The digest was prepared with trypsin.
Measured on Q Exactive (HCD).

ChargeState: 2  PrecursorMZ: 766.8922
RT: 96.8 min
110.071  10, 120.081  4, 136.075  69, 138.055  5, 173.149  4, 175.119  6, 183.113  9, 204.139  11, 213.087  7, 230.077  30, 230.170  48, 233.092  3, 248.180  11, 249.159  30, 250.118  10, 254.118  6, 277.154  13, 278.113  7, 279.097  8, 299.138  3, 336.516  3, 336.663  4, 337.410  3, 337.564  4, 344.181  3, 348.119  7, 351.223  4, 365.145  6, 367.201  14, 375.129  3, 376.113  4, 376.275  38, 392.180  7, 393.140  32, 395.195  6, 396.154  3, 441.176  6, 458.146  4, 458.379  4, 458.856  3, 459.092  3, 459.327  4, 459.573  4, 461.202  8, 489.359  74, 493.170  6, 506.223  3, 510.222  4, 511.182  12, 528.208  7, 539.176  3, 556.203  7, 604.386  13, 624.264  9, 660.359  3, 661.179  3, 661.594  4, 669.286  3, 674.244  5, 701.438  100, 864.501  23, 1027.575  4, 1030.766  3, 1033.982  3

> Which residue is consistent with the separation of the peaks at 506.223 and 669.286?
Gap: 163.063 | Match: tyrosine (Y) | Residue mass: 163.063

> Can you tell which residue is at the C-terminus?
Lysine (K).

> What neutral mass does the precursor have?
From (m/z − 1.00728) × 2 we get 1531.770 Da.

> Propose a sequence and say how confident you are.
{"IYDNYYPDLK[TMT6plex]": 0.99}

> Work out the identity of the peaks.
701.44 (y4), 489.36 (y2), 136.08 (immonium Y), 230.17 (whole tag), 376.28 (y1), 393.14 (int YDN), 249.16 (a2), 230.08 (int DN), 864.50 (y5), 604.39 (y3), 277.15 (b2), 250.12 (int NY-CO), 279.10 (int YD), 392.18 (b3), 556.20 (int YDNY), 278.11 (int NY), 213.09 (int PD), 441.18 (int NYY), 669.29 (b5), 506.22 (b4)

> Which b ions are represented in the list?
b2, b3, b4 and b5.

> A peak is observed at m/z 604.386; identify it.
Ion y3 is the peak at m/z 604.386: the last 3 residues (DLK), charge 1+.